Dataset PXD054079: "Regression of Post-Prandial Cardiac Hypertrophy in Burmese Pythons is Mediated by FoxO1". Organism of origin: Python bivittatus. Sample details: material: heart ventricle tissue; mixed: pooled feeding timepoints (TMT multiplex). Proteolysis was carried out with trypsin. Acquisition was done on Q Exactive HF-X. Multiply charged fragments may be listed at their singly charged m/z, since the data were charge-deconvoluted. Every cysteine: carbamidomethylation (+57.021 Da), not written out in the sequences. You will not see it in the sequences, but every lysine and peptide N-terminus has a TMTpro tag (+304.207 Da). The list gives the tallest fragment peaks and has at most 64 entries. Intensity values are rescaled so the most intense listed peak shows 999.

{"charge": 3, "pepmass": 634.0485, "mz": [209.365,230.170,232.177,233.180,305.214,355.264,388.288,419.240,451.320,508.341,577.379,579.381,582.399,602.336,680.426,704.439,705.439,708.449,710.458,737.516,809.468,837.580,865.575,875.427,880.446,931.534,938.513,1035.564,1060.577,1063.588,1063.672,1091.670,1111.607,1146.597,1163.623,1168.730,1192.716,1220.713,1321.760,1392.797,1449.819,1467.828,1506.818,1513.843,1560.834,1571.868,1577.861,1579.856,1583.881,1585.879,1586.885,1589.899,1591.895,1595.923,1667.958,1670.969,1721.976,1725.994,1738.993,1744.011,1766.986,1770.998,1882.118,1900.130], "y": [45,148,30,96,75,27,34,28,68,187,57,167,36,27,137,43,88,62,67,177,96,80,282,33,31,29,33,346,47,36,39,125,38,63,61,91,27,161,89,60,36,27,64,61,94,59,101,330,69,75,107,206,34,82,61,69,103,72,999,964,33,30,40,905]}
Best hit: KQPEETAGK
Estimated probability: 99%
Modifications: only the fixed ones
Chemical formula: C65[13C]21H145N15[15N]6O25
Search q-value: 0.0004
Neutral mass: 1899.124 Da
Ion assignments: 1900.130 -> parent, 1035.564 -> y7, 865.575 -> b2, 508.341 -> y2, 737.516 -> b1, 579.381 -> y3, 1220.713 -> b5, 680.426 -> y4, 1091.670 -> b4, 809.468 -> y5, 1321.760 -> b6, 837.580 -> a2, 305.214 -> cleaved tag, 451.320 -> y1, 1146.597 -> y8-NH3, 1163.623 -> y8, 1392.797 -> b7, 1063.672 -> a4, 1449.819 -> b8, 938.513 -> y6, 1192.716 -> a5